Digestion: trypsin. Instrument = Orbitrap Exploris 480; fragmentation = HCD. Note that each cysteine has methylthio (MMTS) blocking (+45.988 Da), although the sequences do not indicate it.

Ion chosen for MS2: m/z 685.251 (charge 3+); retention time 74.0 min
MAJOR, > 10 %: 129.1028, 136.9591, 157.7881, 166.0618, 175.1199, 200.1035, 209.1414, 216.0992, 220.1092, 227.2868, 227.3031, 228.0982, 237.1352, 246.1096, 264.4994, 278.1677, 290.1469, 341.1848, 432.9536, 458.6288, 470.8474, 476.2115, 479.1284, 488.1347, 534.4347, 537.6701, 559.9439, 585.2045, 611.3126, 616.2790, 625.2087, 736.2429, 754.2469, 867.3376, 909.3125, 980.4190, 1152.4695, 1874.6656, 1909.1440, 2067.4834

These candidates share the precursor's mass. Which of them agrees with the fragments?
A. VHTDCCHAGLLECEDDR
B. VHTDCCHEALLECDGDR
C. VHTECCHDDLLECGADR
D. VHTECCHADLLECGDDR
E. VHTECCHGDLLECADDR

E
b and y ions matched in the spectrum: 4 for A, 4 for B, 5 for C, 5 for D and 11 for E.

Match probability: 99%
Identified fragments:
175.1199 → y1
290.1469 → y2
476.2115 → y4
625.2087 → y5
754.2469 → y6
867.3376 → y7
980.4190 → y8
1152.4695 → y10
909.3125 → y15++
237.1352 → b2
537.6701 → b9++
736.2429 → y6-H2O
585.2045 → b10-H2O++
209.1414 → a2